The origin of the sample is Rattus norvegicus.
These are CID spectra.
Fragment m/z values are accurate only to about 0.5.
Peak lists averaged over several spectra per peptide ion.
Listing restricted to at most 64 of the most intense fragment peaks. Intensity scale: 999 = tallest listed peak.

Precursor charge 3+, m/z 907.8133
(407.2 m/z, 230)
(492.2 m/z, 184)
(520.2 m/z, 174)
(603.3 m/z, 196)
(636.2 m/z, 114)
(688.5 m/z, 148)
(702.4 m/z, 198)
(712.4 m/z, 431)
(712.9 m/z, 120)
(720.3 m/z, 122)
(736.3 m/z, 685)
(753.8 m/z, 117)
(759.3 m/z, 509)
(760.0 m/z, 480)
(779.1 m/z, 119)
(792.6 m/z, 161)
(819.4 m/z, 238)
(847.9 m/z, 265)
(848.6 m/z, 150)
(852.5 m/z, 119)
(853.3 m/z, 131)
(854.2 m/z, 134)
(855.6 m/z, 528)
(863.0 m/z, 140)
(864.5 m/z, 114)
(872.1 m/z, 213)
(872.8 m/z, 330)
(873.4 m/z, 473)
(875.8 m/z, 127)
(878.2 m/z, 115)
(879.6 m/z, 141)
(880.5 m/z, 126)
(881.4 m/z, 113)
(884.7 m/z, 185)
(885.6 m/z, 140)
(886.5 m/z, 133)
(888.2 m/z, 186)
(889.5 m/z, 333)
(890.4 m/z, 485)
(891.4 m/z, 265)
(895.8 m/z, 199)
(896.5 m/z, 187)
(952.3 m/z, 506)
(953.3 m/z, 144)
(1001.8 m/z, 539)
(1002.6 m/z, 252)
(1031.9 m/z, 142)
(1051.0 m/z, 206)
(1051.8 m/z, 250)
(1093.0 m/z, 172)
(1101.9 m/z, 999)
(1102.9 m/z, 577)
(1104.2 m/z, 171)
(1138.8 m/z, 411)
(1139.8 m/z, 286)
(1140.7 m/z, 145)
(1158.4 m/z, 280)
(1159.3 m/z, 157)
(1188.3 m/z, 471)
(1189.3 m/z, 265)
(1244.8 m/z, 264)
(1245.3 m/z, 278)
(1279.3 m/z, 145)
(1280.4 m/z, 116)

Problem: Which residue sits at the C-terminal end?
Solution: Lysine, symbol K.

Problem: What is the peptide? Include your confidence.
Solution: Q(-17.03)GTHITVVAHSRPVGHC(+57.02)LEAAAVLSK
Estimated confidence: high

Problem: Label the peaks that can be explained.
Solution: b4 (407.2), b5 (520.2), b6-H2O (603.3), b7-H2O (702.4), b20(3+) (712.4), b7 (720.3), b8 (819.4), y16(2+) (847.9), b9-NH3 (873.4), b9 (890.4), b9 iso1 (891.4), y18(2+) (952.3), y19(2+) (1001.8), b19(2+) (1031.9), y20(2+) (1051.0), y21(2+) (1101.9), b22(2+) (1138.8), y22(2+) (1158.4), b23(2+) (1188.3), b24(2+) (1244.8), b25-H2O(2+) (1279.3)

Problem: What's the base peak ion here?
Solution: The signal at m/z 1101.9 corresponds to y21(2+), namely the last 21 residues (TVVAHSRPVGHCLEAAAVLSK), charge 2+.

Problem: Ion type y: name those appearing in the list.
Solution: y16, y18, y19, y20, y21 and y22.

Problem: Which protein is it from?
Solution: Pyruvate dehydrogenase E1 component subunit beta, mitochondrial (Pdhb, P49432), residues 233 to 258.

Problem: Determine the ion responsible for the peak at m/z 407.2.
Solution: The signal at m/z 407.2 corresponds to b4, namely the first 4 residues (QGTH), charge 1+.